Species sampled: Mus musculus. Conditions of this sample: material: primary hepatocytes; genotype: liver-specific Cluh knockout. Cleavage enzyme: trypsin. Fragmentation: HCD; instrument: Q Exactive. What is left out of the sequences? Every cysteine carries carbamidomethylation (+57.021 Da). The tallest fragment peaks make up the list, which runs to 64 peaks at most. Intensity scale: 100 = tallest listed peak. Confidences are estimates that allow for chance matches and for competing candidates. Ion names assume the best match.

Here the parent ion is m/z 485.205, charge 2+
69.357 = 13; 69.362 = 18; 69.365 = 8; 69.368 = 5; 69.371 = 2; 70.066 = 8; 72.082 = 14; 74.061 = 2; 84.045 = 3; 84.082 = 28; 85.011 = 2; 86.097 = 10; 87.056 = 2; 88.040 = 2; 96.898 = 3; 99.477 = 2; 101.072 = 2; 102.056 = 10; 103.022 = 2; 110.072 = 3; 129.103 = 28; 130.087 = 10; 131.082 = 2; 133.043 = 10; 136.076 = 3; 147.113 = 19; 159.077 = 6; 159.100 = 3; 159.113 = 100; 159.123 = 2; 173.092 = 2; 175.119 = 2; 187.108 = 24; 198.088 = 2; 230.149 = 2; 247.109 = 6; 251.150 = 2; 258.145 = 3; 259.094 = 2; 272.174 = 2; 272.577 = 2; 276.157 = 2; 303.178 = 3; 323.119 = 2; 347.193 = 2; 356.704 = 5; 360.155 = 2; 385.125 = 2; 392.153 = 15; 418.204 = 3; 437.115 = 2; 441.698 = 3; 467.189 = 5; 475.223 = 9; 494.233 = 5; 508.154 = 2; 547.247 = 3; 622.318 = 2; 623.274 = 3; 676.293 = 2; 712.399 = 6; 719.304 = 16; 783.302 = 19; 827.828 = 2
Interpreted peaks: {"147.113": "y1 +K", "276.157": "y2 +E", "347.193": "y3 +A", "494.233": "y4 +M[Oxidation]", "623.274": "y5 +E", "783.302": "y6 +C", "392.153": "y6^2", "187.108": "b2 +SV", "129.103": "y1-18", "130.087": "y1-17", "258.145": "y2-18", "719.304": "y6-64", "360.155": "y6-64^2", "159.113": "a2", "437.115": "int CEM[Oxidation]", "508.154": "int CEM[Oxidation]A", "72.082": "Imm-V", "84.045": "Imm-E-18", "84.082": "Imm-K-17", "102.056": "Imm-E", "133.043": "Imm-C(cam)"}
Best match: SVCEM[Oxidation]AEK - confident
PTMs: oxidation on M5
Molecular formula: C37H64N10O16S2
Calculated monoisotopic mass: 968.3943 Da
Explained intensity: 65%
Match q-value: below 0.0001
From protein: Perilipin-2 (Plin2, P43883)
Location: 45-52
Order taken from the database: S1-V2